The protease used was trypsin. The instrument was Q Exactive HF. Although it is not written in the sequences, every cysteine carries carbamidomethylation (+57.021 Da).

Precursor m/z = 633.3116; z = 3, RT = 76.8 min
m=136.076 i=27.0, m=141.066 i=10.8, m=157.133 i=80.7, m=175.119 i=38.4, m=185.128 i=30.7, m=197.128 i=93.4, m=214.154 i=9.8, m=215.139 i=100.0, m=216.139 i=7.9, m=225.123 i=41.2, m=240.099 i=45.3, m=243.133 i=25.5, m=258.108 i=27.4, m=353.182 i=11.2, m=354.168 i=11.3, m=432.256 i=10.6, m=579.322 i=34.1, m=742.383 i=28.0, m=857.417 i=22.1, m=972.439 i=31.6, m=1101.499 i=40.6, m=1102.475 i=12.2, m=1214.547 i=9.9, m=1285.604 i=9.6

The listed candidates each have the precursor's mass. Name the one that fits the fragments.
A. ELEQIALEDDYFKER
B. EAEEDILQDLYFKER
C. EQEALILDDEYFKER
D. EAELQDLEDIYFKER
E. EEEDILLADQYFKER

Answer: A

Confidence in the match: high
Peak labels: imm. Y at 136.08, internal-IA-CO at 157.13, y1 at 175.12, internal-IA at 185.13, a2 at 215.14, b2-H2O at 225.12, internal-EQ-H2O at 240.10, b2 at 243.13, internal-EQ at 258.11, b3-H2O at 354.17, y3 at 432.26, y4 at 579.32, y5 at 742.38, y6 at 857.42, y7 at 972.44, y8 at 1101.50, y9 at 1214.55, y10 at 1285.60